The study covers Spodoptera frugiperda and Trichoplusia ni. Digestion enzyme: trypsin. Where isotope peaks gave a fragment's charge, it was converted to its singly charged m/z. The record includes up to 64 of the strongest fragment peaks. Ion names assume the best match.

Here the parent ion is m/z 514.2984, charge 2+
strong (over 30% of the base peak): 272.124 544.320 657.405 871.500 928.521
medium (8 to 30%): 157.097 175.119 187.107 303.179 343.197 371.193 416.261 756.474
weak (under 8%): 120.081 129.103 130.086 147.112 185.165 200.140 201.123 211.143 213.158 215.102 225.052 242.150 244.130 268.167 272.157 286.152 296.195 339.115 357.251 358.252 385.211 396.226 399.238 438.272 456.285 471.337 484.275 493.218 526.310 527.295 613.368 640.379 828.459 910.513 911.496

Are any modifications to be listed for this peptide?
Modifications to report: none.

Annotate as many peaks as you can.
928.521	y8
657.405	y5
544.320	y4
272.124	b3
871.500	y7
756.474	y6
343.197	a4
416.261	y3
157.097	b2
371.193	b4
303.179	y2
175.119	y1
187.107	DV-CO internal
129.103	a2
385.211	GDVI internal
527.295	y4-NH3
640.379	y5-NH3
911.496	y8-NH3
242.150	IQ internal
213.158	VI internal
526.310	y4-H2O
456.285	a5
286.152	y2-NH3
910.513	y8-H2O
484.275	b5
244.130	a3
399.238	y3-NH3
215.102	DV internal
185.165	VI-CO internal

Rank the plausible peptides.
VGDVIQLQR
Match confidence: near certain